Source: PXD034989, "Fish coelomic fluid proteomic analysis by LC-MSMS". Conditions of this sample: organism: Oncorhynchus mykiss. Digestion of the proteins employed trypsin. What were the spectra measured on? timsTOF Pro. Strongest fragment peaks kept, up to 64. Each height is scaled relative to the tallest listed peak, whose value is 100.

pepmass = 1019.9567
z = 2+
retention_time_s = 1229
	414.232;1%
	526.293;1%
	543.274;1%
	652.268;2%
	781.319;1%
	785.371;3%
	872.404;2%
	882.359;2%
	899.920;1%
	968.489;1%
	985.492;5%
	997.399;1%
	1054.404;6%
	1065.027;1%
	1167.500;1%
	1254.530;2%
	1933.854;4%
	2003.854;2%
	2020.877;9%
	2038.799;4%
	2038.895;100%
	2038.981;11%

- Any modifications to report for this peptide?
  Yes. Reportable: carbamidomethylation on C18.

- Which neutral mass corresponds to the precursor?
  By the relation M = (m/z − 1.00728) × 2, M is 2037.899 Da.

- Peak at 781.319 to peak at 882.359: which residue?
  Difference 101.040, in line with threonine (T) (residue mass 101.048).

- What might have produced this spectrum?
    SALAAENQSIGDTETESC(+57.02)R, probability 99%

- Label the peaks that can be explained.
  2038.895 precursor+, 1054.404 y9+, 985.492 b10+, 1933.854 y18-H2O+, 785.371 b8+, 652.268 y5+, 1254.530 y11+, 872.404 b9+, 882.359 y7+, 414.232 b5+, 781.319 y6+, 997.399 y8+, 1167.500 y10+, 543.274 b6+

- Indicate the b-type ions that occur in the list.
  b5, b6, b8, b9 and b10.

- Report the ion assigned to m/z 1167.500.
  The peak at m/z 1167.500 is y10+: the last 10 residues (IGDTETESCR), charge 1+.

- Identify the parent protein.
  Neutrophil cytosolic factor 2 (A0A8C7Q1B0, Oncorhynchus mykiss), residues 332 to 350 (not unique: other genes encoding it, 2).